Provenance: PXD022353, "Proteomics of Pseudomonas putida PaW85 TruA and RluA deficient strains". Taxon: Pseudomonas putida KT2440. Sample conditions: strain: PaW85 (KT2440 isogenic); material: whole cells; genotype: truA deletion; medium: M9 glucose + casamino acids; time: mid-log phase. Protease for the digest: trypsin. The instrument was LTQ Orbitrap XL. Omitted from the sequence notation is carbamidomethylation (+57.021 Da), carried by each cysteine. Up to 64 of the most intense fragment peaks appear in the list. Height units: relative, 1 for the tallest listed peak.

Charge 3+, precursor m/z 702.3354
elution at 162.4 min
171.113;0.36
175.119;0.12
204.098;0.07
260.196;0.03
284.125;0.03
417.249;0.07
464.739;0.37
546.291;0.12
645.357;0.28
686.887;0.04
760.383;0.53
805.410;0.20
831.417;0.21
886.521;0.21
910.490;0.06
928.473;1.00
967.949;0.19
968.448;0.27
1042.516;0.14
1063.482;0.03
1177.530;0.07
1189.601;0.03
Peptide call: VASN[Deamidated]GGKDWFNPADVEIER
Probability: 45%
Runners-up: VASN[Deamidated]GGKDWFNPADVELER 45%
The sequence fits with Ile and with Leu.
Precursor neutral mass: 2103.984 Da
Fragment ions under the best match: 175.119 y1 | 417.249 y3 | 546.291 y4 | 645.357 y5 | 760.383 y6 | 831.417 y7 | 928.473 y8 | 464.739 y8²⁺ | 1042.516 y9 | 1189.601 y10 | 967.949 y17²⁺ | 171.113 b2 | 1063.482 b10 | 1177.530 b11 | 284.125 PAD internal | 968.448 y17²⁺ M+1